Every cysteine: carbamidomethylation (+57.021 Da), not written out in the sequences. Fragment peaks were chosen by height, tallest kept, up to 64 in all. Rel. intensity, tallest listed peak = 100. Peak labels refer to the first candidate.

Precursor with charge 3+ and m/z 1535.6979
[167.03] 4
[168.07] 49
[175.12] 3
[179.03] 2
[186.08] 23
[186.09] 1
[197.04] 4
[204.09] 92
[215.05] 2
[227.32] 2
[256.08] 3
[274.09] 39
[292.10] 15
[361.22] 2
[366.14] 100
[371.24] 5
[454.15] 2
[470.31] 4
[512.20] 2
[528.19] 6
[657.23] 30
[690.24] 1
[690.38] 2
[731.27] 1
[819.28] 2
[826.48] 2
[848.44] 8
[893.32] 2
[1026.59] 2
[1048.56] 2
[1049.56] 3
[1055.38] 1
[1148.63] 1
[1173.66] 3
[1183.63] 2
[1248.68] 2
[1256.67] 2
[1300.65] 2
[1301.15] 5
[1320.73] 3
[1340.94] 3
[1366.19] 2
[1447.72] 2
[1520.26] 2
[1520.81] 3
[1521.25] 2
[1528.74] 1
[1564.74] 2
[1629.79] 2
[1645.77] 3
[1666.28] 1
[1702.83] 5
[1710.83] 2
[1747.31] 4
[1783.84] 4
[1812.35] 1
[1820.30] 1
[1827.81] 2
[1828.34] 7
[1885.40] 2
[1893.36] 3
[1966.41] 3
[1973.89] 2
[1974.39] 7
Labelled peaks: 175.12 = y1 +R; 371.24 = y3 +PV; 470.31 = y4 +V; 826.48 = y7 +LQD; 1026.59 = y9 +TV; 1173.66 = y10 +F; 1320.73 = y11 +F; 168.07 = oxonium HexNAc-2H2O; 186.08 = oxonium HexNAc-H2O; 204.09 = oxonium HexNAc; 366.14 = oxonium HexHexNAc; 512.20 = oxonium HexHexNAcFuc; 528.19 = oxonium Hex2HexNAc; 1183.63 = Y1 2+; 1256.67 = Y1+Fuc 2+; 1366.19 = Y3 2+
Peptide call: VSNQTLSLFFTVLQDVPVR with an N-glycan of about 2442 Da, composition not settled
Certainty: 90%

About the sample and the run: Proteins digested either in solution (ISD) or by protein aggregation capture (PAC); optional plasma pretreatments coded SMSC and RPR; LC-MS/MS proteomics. For digestion, trypsin was used. How were the ions fragmented? By HCD.